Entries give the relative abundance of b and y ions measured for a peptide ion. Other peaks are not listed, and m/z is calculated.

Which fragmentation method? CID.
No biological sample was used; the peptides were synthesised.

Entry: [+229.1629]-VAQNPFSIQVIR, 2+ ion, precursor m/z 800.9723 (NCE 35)
m/z 288.203 intensiteit 3 [y2];
m/z 329.239 intensiteit 39 [b1];
m/z 387.271 intensiteit 3 [y3];
m/z 400.276 intensiteit 31 [b2];
m/z 480.287 intensiteit 2 [y8++];
m/z 515.330 intensiteit 9 [y4];
m/z 528.334 intensiteit 42 [b3];
m/z 628.414 intensiteit 7 [y5];
m/z 642.377 intensiteit 91 [b4];
m/z 715.446 intensiteit 14 [y6];
m/z 739.430 intensiteit 4 [b5];
m/z 862.515 intensiteit 6 [y7];
m/z 886.498 intensiteit 16 [b6];
m/z 959.567 intensiteit 100 [y8];
m/z 973.530 intensiteit 18 [b7];
m/z 1073.610 intensiteit 50 [y9];
m/z 1086.615 intensiteit 13 [b8];
m/z 1201.669 intensiteit 32 [y10];
m/z 1214.673 intensiteit 16 [b9];
m/z 1272.706 intensiteit 87 [y11];
m/z 1313.741 intensiteit 12 [b10];
m/z 1426.826 intensiteit 21 [b11]

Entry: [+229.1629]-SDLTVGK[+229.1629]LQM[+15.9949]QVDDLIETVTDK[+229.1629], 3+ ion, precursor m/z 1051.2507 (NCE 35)
m/z 376.276 intensiteit 57 [y1];
m/z 432.229 intensiteit 29 [b2];
m/z 491.303 intensiteit 10 [y2];
m/z 545.313 intensiteit 5 [b3];
m/z 580.358 intensiteit 10 [b7++];
m/z 592.350 intensiteit 43 [y3];
m/z 636.900 intensiteit 10 [b8++];
m/z 646.361 intensiteit 14 [b4];
m/z 691.419 intensiteit 19 [y4];
m/z 700.929 intensiteit 19 [b9++];
m/z 745.429 intensiteit 14 [b5];
m/z 774.447 intensiteit 5 [b10++];
m/z 792.466 intensiteit 33 [y5];
m/z 802.451 intensiteit 5 [b6];
m/z 802.933 intensiteit 5 [y12++];
m/z 838.476 intensiteit 19 [b11++];
m/z 876.450 intensiteit 10 [y13++];
m/z 888.010 intensiteit 33 [b12++];
m/z 921.509 intensiteit 57 [y6];
m/z 945.524 intensiteit 76 [b13++];
m/z 1003.037 intensiteit 100 [b14++];
m/z 1034.593 intensiteit 43 [y7];
m/z 1059.579 intensiteit 24 [b15++];
m/z 1116.121 intensiteit 52 [b16++];
m/z 1147.677 intensiteit 43 [y8];
m/z 1159.709 intensiteit 5 [b7];
m/z 1175.651 intensiteit 10 [y16++];
m/z 1180.643 intensiteit 43 [b17++];
m/z 1204.161 intensiteit 14 [y17++];
m/z 1253.696 intensiteit 10 [y18++];
m/z 1262.704 intensiteit 43 [y9];
m/z 1272.793 intensiteit 33 [b8];
m/z 1280.701 intensiteit 10 [b19++];
m/z 1304.219 intensiteit 14 [y19++];
m/z 1331.225 intensiteit 5 [b20++];
m/z 1360.761 intensiteit 38 [y20++];
m/z 1377.731 intensiteit 24 [y10];
m/z 1388.738 intensiteit 67 [b21++];
m/z 1400.851 intensiteit 10 [b9];
m/z 1476.799 intensiteit 5 [y11]

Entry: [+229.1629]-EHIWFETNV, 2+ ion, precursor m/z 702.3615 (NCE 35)
m/z 232.129 intensiteit 1 [y2];
m/z 333.177 intensiteit 3 [y3];
m/z 462.219 intensiteit 2 [y4];
m/z 471.755 intensiteit 8 [b5++];
m/z 496.272 intensiteit 4 [b2];
m/z 536.277 intensiteit 24 [b6++];
m/z 586.801 intensiteit 19 [b7++];
m/z 609.288 intensiteit 25 [y5];
m/z 643.822 intensiteit 100 [b8++];
m/z 795.367 intensiteit 27 [y6];
m/z 942.503 intensiteit 16 [b5];
m/z 1071.546 intensiteit 14 [b6];
m/z 1172.594 intensiteit 4 [b7]

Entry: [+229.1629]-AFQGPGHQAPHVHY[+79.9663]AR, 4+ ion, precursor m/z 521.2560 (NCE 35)
m/z 175.119 intensiteit 3 [y1];
m/z 209.420 intensiteit 2 [y4+++];
m/z 246.156 intensiteit 5 [y2];
m/z 301.207 intensiteit 6 [b1];
m/z 313.626 intensiteit 53 [y4++];
m/z 344.159 intensiteit 4 [y8+++];
m/z 363.160 intensiteit 56 [y5++];
m/z 386.845 intensiteit 1 [y9+++];
m/z 431.690 intensiteit 16 [y6++];
m/z 432.531 intensiteit 52 [y10+++];
m/z 448.276 intensiteit 43 [b2];
m/z 451.538 intensiteit 7 [y11+++];
m/z 453.237 intensiteit 74 [b11+++];
m/z 462.748 intensiteit 16 [b7++];
m/z 480.216 intensiteit 21 [y7++];
m/z 483.889 intensiteit 45 [y12+++];
m/z 486.260 intensiteit 7 [b12+++];
m/z 489.186 intensiteit 40 [y3];
m/z 502.897 intensiteit 27 [y13+++];
m/z 526.777 intensiteit 9 [b8++];
m/z 531.946 intensiteit 5 [b13+++];
m/z 562.296 intensiteit 38 [b9++];
m/z 576.334 intensiteit 23 [b3];
m/z 579.764 intensiteit 3 [y9++];
m/z 594.606 intensiteit 5 [y15+++];
m/z 610.822 intensiteit 13 [b10++];
m/z 612.956 intensiteit 14 [b14+++];
m/z 626.245 intensiteit 85 [y4];
m/z 633.356 intensiteit 50 [b4];
m/z 636.635 intensiteit 6 [b15+++];
m/z 648.293 intensiteit 26 [y10++];
m/z 676.804 intensiteit 23 [y11++];
m/z 679.352 intensiteit 100 [b11++];
m/z 725.313 intensiteit 45 [y5];
m/z 728.886 intensiteit 24 [b12++];
m/z 730.409 intensiteit 7 [b5];
m/z 753.841 intensiteit 20 [y13++];
m/z 787.430 intensiteit 20 [b6];
m/z 862.372 intensiteit 3 [y6];
m/z 924.489 intensiteit 3 [b7];
m/z 959.425 intensiteit 8 [y7];
m/z 1030.462 intensiteit 2 [y8];
m/z 1052.547 intensiteit 2 [b8];
m/z 1123.585 intensiteit 6 [b9]

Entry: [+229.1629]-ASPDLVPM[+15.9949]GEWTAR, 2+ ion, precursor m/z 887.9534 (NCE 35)
m/z 388.239 intensiteit 33 [b2];
m/z 533.283 intensiteit 33 [y4];
m/z 600.319 intensiteit 100 [b4];
m/z 713.403 intensiteit 33 [b5];
m/z 812.472 intensiteit 100 [b6];
m/z 866.383 intensiteit 17 [y7];
m/z 963.435 intensiteit 67 [y8];
m/z 1175.588 intensiteit 67 [y10];
m/z 1387.667 intensiteit 33 [y12]

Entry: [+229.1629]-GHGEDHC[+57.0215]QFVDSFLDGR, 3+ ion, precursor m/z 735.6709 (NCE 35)
m/z 230.629 intensiteit 5 [y4++];
m/z 232.140 intensiteit 31 [y2];
m/z 287.192 intensiteit 4 [b1];
m/z 347.167 intensiteit 3 [y3];
m/z 363.174 intensiteit 4 [b5++];
m/z 424.251 intensiteit 5 [b2];
m/z 431.704 intensiteit 34 [b6++];
m/z 460.251 intensiteit 5 [y4];
m/z 481.272 intensiteit 4 [b3];
m/z 511.719 intensiteit 27 [b7++];
m/z 575.748 intensiteit 66 [b8++];
m/z 592.291 intensiteit 3 [y10++];
m/z 607.320 intensiteit 32 [y5];
m/z 610.315 intensiteit 28 [b4];
m/z 649.283 intensiteit 75 [b9++];
m/z 672.306 intensiteit 13 [y11++];
m/z 694.352 intensiteit 61 [y6];
m/z 698.817 intensiteit 50 [b10++];
m/z 725.342 intensiteit 47 [b5];
m/z 756.330 intensiteit 71 [b11++];
m/z 798.349 intensiteit 22 [y13++];
m/z 799.846 intensiteit 8 [b12++];
m/z 809.379 intensiteit 62 [y7];
m/z 862.401 intensiteit 30 [b6];
m/z 873.381 intensiteit 10 [b13++];
m/z 891.381 intensiteit 5 [y15++];
m/z 908.447 intensiteit 51 [y8];
m/z 929.923 intensiteit 10 [b14++];
m/z 959.910 intensiteit 2 [y16++];
m/z 987.436 intensiteit 100 [b15++];
m/z 1015.947 intensiteit 6 [b16++];
m/z 1022.431 intensiteit 6 [b7];
m/z 1055.516 intensiteit 44 [y9];
m/z 1150.490 intensiteit 3 [b8];
m/z 1183.574 intensiteit 17 [y10];
m/z 1297.558 intensiteit 1 [b9];
m/z 1343.605 intensiteit 10 [y11]

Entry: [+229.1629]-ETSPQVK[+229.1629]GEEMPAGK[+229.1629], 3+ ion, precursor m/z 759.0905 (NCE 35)
m/z 301.197 intensiteit 3 [y4++];
m/z 359.213 intensiteit 13 [b1];
m/z 366.717 intensiteit 1 [y5++];
m/z 376.276 intensiteit 9 [y1];
m/z 431.239 intensiteit 1 [y6++];
m/z 433.297 intensiteit 10 [y2];
m/z 460.260 intensiteit 10 [b2];
m/z 495.760 intensiteit 2 [y7++];
m/z 504.334 intensiteit 7 [y3];
m/z 547.292 intensiteit 17 [b3];
m/z 601.387 intensiteit 88 [y4];
m/z 614.869 intensiteit 35 [b7++];
m/z 643.379 intensiteit 18 [b8++];
m/z 644.345 intensiteit 4 [b4];
m/z 702.900 intensiteit 23 [y9++];
m/z 707.901 intensiteit 39 [b9++];
m/z 732.428 intensiteit 66 [y5];
m/z 752.434 intensiteit 3 [y10++];
m/z 772.404 intensiteit 100 [b5];
m/z 816.463 intensiteit 6 [y11++];
m/z 837.942 intensiteit 87 [b11++];
m/z 861.470 intensiteit 18 [y6];
m/z 864.990 intensiteit 51 [y12++];
m/z 871.472 intensiteit 11 [b6];
m/z 886.469 intensiteit 6 [b12++];
m/z 908.506 intensiteit 12 [y13++];
m/z 921.987 intensiteit 10 [b13++];
m/z 950.498 intensiteit 10 [b14++];
m/z 959.029 intensiteit 33 [y14++];
m/z 990.513 intensiteit 5 [y7];
m/z 1047.534 intensiteit 22 [y8];
m/z 1228.730 intensiteit 1 [b7];
m/z 1404.792 intensiteit 2 [y9];
m/z 1414.794 intensiteit 1 [b9];
m/z 1674.877 intensiteit 2 [b11]

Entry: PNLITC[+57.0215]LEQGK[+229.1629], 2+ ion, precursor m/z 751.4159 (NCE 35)
m/z 212.103 intensiteit 4 [b2];
m/z 325.187 intensiteit 33 [b3];
m/z 376.276 intensiteit 22 [y1];
m/z 433.297 intensiteit 50 [y2];
m/z 438.271 intensiteit 20 [b4];
m/z 532.784 intensiteit 7 [y7++];
m/z 539.319 intensiteit 10 [b5];
m/z 561.356 intensiteit 45 [y3];
m/z 589.326 intensiteit 5 [y8++];
m/z 645.868 intensiteit 10 [y9++];
m/z 690.398 intensiteit 59 [y4];
m/z 699.349 intensiteit 9 [b6];
m/z 702.890 intensiteit 7 [y10++];
m/z 803.482 intensiteit 27 [y5];
m/z 812.433 intensiteit 13 [b7];
m/z 941.476 intensiteit 16 [b8];
m/z 963.513 intensiteit 47 [y6];
m/z 1064.561 intensiteit 100 [y7];
m/z 1069.535 intensiteit 16 [b9];
m/z 1126.556 intensiteit 7 [b10];
m/z 1177.645 intensiteit 20 [y8];
m/z 1290.729 intensiteit 5 [y9]

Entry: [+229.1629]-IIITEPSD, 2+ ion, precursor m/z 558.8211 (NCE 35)
m/z 221.077 intensiteit 2 [y2];
m/z 318.130 intensiteit 71 [y3];
m/z 343.254 intensiteit 3 [b1];
m/z 447.172 intensiteit 4 [y4];
m/z 456.338 intensiteit 2 [b2];
m/z 548.220 intensiteit 5 [y5];
m/z 569.422 intensiteit 7 [b3];
m/z 661.304 intensiteit 2 [y6];
m/z 670.470 intensiteit 5 [b4];
m/z 774.388 intensiteit 2 [y7];
m/z 799.513 intensiteit 100 [b5]

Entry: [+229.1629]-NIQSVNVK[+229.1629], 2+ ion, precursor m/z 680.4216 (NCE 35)
m/z 344.213 intensiteit 66 [b1];
m/z 344.731 intensiteit 19 [y4++];
m/z 376.276 intensiteit 84 [y1];
m/z 452.277 intensiteit 3 [y6++];
m/z 457.297 intensiteit 52 [b2];
m/z 475.344 intensiteit 28 [y2];
m/z 585.356 intensiteit 66 [b3];
m/z 589.387 intensiteit 74 [y3];
m/z 688.456 intensiteit 14 [y4];
m/z 771.456 intensiteit 21 [b5];
m/z 775.488 intensiteit 64 [y5];
m/z 885.499 intensiteit 50 [b6];
m/z 903.546 intensiteit 100 [y6];
m/z 984.568 intensiteit 43 [b7];
m/z 1016.630 intensiteit 38 [y7]

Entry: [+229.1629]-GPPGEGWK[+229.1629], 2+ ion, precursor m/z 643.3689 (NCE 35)
m/z 287.192 intensiteit 24 [b1];
m/z 374.713 intensiteit 1 [y4++];
m/z 376.276 intensiteit 21 [y1];
m/z 384.244 intensiteit 5 [b2];
m/z 451.750 intensiteit 16 [y6++];
m/z 500.277 intensiteit 100 [y7++];
m/z 538.319 intensiteit 8 [b4];
m/z 562.355 intensiteit 9 [y2];
m/z 619.377 intensiteit 53 [y3];
m/z 667.361 intensiteit 39 [b5];
m/z 724.383 intensiteit 7 [b6];
m/z 748.419 intensiteit 6 [y4];
m/z 805.441 intensiteit 14 [y5];
m/z 902.493 intensiteit 25 [y6];
m/z 910.462 intensiteit 10 [b7];
m/z 999.546 intensiteit 47 [y7]

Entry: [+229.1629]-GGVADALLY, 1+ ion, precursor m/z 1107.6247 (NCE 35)
m/z 344.213 intensiteit 4 [b2];
m/z 443.282 intensiteit 11 [b3];
m/z 514.319 intensiteit 11 [b4];
m/z 629.346 intensiteit 100 [b5];
m/z 700.383 intensiteit 61 [b6];
m/z 813.467 intensiteit 92 [b7];
m/z 926.551 intensiteit 89 [b8]

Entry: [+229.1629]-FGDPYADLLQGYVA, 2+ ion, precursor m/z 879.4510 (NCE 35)
m/z 537.267 intensiteit 20 [y5];
m/z 549.287 intensiteit 30 [b3];
m/z 650.351 intensiteit 10 [y6];
m/z 809.403 intensiteit 30 [b5];
m/z 995.467 intensiteit 30 [b7];
m/z 1108.551 intensiteit 60 [b8];
m/z 1221.635 intensiteit 100 [b9];
m/z 1349.694 intensiteit 50 [b10];
m/z 1406.715 intensiteit 30 [b11]

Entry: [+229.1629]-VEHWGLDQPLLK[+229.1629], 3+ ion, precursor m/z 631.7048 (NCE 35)
m/z 301.726 intensiteit 4 [y3++];
m/z 329.239 intensiteit 4 [b1];
m/z 350.252 intensiteit 31 [y4++];
m/z 376.276 intensiteit 55 [y1];
m/z 391.213 intensiteit 5 [b4++];
m/z 414.281 intensiteit 7 [y5++];
m/z 419.724 intensiteit 28 [b5++];
m/z 458.281 intensiteit 4 [b2];
m/z 471.795 intensiteit 5 [y6++];
m/z 476.266 intensiteit 23 [b6++];
m/z 489.360 intensiteit 39 [y2];
m/z 528.337 intensiteit 3 [y7++];
m/z 533.780 intensiteit 67 [b7++];
m/z 556.847 intensiteit 3 [y8++];
m/z 595.340 intensiteit 35 [b3];
m/z 597.809 intensiteit 100 [b8++];
m/z 602.444 intensiteit 24 [y3];
m/z 646.335 intensiteit 15 [b9++];
m/z 649.887 intensiteit 9 [y9++];
m/z 699.497 intensiteit 100 [y4];
m/z 702.877 intensiteit 37 [b10++];
m/z 718.417 intensiteit 3 [y10++];
m/z 759.419 intensiteit 25 [b11++];
m/z 781.419 intensiteit 5 [b4];
m/z 782.938 intensiteit 4 [y11++];
m/z 827.555 intensiteit 16 [y5];
m/z 838.441 intensiteit 5 [b5];
m/z 942.582 intensiteit 11 [y6];
m/z 951.525 intensiteit 3 [b6];
m/z 1055.666 intensiteit 1 [y7];
m/z 1066.552 intensiteit 9 [b7];
m/z 1112.688 intensiteit 3 [y8];
m/z 1194.610 intensiteit 11 [b8]